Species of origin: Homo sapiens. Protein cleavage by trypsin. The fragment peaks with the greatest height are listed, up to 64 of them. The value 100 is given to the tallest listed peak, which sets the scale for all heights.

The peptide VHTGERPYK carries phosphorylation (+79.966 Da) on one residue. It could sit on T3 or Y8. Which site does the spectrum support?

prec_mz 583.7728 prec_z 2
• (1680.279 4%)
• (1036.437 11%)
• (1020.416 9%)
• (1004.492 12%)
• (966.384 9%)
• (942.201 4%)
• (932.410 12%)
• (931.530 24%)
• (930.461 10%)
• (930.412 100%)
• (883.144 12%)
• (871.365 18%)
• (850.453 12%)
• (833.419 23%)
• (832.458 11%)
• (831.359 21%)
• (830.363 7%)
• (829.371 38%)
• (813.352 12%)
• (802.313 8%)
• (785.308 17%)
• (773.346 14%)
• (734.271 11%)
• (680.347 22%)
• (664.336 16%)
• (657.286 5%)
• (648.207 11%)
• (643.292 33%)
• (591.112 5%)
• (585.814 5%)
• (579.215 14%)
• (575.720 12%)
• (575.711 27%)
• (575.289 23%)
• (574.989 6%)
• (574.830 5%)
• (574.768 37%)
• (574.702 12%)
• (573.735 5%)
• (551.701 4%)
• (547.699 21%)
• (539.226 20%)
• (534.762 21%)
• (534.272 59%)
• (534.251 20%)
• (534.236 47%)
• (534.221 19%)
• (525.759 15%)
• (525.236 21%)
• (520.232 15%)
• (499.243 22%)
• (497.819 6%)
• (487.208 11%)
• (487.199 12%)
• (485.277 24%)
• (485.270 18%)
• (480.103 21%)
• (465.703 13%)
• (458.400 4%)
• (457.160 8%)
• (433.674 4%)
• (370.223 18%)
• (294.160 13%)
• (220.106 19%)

y4 at 643.292, b6 at 680.347 and y6 at 829.371: consistent with Y8, not with T3. Assigned site Y8: VHTGERPY(ph)K.

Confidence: 99%
Assigned peaks:
y7++ 465.70
y3 487.20
y8-H2O++ 525.24
y8++ 534.24
precursor-H2O++ 574.77
y4 643.29
b6 680.35
y6 829.37
y7 930.41
b8 1020.42